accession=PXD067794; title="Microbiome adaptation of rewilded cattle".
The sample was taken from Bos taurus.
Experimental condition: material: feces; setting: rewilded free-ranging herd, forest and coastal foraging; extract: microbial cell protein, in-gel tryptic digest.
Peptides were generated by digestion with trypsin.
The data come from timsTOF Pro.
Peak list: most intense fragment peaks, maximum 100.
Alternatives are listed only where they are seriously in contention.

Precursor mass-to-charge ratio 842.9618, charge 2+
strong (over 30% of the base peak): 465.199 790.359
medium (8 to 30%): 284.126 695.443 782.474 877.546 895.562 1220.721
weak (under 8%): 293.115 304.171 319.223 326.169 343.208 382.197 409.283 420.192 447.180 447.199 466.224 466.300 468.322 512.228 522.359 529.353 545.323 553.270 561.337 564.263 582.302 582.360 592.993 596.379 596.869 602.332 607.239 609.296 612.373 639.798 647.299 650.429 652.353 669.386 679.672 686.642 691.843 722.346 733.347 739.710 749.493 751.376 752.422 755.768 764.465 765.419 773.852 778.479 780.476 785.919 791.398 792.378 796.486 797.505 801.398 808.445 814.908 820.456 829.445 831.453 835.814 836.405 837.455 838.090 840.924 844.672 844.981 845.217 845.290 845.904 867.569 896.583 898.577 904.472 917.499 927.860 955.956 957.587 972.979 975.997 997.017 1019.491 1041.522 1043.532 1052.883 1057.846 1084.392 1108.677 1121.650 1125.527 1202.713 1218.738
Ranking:
* LLLQQVSLPEVPGEY (0.99)
Chemical formula: C78H125N17O24
Monoisotopic mass: 1683.9083 Da
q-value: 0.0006
Source protein: Alpha-2-macroglobulin (A2M, Q7SIH1)
Residues: 1335-1349
Protein's organism: Bos taurus
Peptide ends: one end was not made by the enzyme
Stretches of unproven order: L1-Q4, P9-E10, P12-Y15
Marked peaks: 465.199 = y4, 564.263 = y5, 790.359 = y7, 468.322 = b4, 596.379 = b5, 695.443 = b6, 782.474 = b7, 895.562 = b8, 1121.650 = b10, 1220.721 = b11, 293.115 = y2-H2O, 447.180 = y4-H2O, 764.465 = b7-H2O, 877.546 = b8-H2O, 1202.713 = b11-H2O, 867.569 = a8, 284.126 = internal-PGE, 326.169 = internal-PEV